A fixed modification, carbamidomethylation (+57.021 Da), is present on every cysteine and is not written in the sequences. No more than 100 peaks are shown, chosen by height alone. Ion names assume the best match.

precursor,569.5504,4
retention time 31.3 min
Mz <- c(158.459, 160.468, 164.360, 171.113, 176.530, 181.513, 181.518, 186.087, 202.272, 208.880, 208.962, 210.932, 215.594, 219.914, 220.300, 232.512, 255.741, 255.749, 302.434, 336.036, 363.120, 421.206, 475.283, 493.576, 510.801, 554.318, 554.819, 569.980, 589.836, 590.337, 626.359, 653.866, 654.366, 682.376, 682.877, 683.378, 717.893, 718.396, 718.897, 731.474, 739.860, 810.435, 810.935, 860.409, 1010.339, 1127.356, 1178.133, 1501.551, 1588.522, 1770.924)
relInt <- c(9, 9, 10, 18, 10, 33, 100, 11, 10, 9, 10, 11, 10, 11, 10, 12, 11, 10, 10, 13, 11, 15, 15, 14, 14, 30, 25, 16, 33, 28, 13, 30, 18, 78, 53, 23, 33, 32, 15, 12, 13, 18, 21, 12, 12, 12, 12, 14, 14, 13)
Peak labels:
y8++ 475.283
y9++ 510.801
y10++ 554.318
y11++ 589.836
y13++ 653.866
y14++ 682.376
y15++ 717.893
y17++ 810.435
b2+ 171.113
int(AGG) 186.087
y10++ isotope 554.819
y11++ isotope 590.337
y13++ isotope 654.366
y14++ isotope 682.877
y14++ 2nd isotope 683.378
y15++ isotope 718.396
y15++ 2nd isotope 718.897
y17++ isotope 810.935
Interpretation: AVEDQLGQAGGAASAPDHLALRK
ID confidence: 90%
Other candidates: none
Molecular formula: C96H159N31O33
Monoisotopic mass: 2274.1717 Da
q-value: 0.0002
Species: Chlamydomonas reinhardtii

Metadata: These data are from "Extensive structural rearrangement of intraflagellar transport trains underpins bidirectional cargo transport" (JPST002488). The sample is from Chlamydomonas reinhardtii. Sample details: strain: CC-4422 (dhc1b-3, mt+); genotype: dhc1b-3 temperature-sensitive dynein-2 heavy chain mutant; material: cilia; treatment: 34 °C for 10 hours, in situ DSSO cross-linking; medium: Tris-acetate-phosphate (TAP); extract: DSSO cross-linked peptides, size exclusion chromatography fraction; fraction: SEC C4. Enzymatic digestion was performed using trypsin. The spectra were recorded on Orbitrap Eclipse.